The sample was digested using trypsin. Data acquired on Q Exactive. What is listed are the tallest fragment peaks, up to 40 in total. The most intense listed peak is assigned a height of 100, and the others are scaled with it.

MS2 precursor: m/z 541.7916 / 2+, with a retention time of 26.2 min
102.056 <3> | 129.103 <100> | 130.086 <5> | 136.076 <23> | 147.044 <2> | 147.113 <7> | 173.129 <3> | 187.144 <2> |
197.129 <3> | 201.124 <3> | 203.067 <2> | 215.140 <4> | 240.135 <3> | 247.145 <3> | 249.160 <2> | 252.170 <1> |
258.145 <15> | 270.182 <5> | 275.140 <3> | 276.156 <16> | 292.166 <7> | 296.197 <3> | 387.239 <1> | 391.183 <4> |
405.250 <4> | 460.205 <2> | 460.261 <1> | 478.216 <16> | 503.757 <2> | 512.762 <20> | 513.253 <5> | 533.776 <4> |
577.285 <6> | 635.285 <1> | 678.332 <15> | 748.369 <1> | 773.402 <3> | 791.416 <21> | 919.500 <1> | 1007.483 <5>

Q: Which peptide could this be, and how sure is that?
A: YKLTVSDEK, secure

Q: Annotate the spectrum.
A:
129.10	y1-H2O
136.08	Imm-Y
791.42	y7
478.22	y4
276.16	y2
678.33	y6
258.15	y2-H2O
147.11	y1
292.17	b2
577.29	y5
130.09	y1-NH3
391.18	y3
215.14	int(LT)
405.25	b3
275.14	b2-NH3
773.40	y7-H2O
102.06	Imm-E
201.12	int(TV)
173.13	int(TV-CO)
197.13	int(LT-H2O)
203.07	int(SD)
187.14	int(LT-CO)
460.21	y4-H2O
387.24	b3-H2O
460.26	y8^2

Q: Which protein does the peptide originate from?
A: Large ribosomal subunit protein bL34 (rpmH, A0A0B7GSJ0, Treponema phagedenis), residues 40 to 48.